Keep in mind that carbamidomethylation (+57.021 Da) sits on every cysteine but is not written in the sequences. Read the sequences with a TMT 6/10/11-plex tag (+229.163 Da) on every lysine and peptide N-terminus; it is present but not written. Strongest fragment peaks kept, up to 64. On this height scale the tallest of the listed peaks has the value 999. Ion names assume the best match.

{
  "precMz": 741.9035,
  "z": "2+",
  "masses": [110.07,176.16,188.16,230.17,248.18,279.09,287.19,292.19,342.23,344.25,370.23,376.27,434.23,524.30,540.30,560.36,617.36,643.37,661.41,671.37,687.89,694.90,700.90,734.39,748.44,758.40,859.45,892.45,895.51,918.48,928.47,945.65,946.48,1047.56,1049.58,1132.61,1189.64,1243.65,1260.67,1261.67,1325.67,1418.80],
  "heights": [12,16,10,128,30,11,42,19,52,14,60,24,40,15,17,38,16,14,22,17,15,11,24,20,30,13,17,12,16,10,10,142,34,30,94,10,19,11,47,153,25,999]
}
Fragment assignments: y1 at 376.27; y3 at 560.36; y4 at 661.41; y5 at 748.44; y6 at 895.51; y8 at 1049.58; b1 at 287.19; b2 at 434.23; y9-CH4SO at 1132.61; b2-CH4SO at 370.23; b4-CH4SO at 524.30; b5-CH4SO at 671.37; b6-CH4SO at 758.40; b7-CH4SO at 859.45; b8-CH4SO at 946.48; tag ion at 230.17
Sequences that fit:
#1 GM(+15.99)PGFSTSPK (confidence 0.90)
Modified residues: oxidation on M2 | Matched intensity: 26% | Residues whose order the peaks leave open: P3-G4, S8-P9

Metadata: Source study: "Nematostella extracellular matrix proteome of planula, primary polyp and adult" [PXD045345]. Derived from Nematostella vectensis. Digested with trypsin. The instrument used was Q Exactive.